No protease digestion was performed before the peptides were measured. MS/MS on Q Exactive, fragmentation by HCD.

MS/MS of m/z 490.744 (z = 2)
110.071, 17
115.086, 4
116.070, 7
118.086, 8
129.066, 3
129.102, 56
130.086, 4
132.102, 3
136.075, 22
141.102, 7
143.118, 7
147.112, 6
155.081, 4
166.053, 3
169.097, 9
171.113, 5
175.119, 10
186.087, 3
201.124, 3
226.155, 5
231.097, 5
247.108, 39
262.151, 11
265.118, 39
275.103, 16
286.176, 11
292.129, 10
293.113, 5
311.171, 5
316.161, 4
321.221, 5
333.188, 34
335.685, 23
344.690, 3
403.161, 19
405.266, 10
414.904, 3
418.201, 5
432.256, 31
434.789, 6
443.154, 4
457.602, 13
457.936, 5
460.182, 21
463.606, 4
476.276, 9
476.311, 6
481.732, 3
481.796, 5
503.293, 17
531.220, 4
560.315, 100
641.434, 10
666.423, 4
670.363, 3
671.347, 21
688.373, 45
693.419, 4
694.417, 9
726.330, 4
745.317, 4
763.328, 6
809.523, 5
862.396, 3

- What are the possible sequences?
  EYQGAVASR
Confidence: secure

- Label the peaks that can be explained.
  129.066 -> int GA; 136.075 -> imm(Y); 143.118 -> int AV-CO; 171.113 -> int AV; 175.119 -> y1; 186.087 -> int QG; 262.151 -> y2; 265.118 -> a2; 275.103 -> b2-H2O; 292.129 -> int YQ; 293.113 -> b2; 316.161 -> y3-NH3; 333.188 -> y3; 335.685 -> y7-H2O 2+; 344.690 -> y7 2+; 403.161 -> b3-H2O; 432.256 -> y4; 460.182 -> b4-H2O; 503.293 -> y5; 531.220 -> b5-H2O; 560.315 -> y6; 670.363 -> y7-H2O; 671.347 -> y7-NH3; 688.373 -> y7